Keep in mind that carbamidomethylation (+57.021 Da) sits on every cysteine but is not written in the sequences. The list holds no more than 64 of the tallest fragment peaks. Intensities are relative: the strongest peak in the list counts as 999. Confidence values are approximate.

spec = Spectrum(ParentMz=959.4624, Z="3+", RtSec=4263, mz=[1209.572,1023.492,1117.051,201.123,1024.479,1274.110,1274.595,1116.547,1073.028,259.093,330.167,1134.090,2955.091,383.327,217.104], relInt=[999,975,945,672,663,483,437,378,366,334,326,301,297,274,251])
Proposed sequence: SLEEGESVSFDVEQGQRGPQASNVQKA
Confidence: 60%
Interpreted peaks: 1023.492 -> y19++; 1073.028 -> y20++; 1116.547 -> y21++; 1209.572 -> y23++; 1274.110 -> y24++; 201.123 -> b2; 330.167 -> b3; 259.093 -> int. EE; 1117.051 -> y21++ M+1

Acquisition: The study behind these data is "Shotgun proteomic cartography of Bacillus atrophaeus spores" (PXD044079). The sample was obtained from Bacillus atrophaeus ATCC 9372. Experimental condition: strain: ATCC 9372; material: spores; extract: SDS-PAGE single band, trypsin digest. The peptides come from proteins digested with trypsin. The mass spectrometer used for acquisition was Q Exactive HF.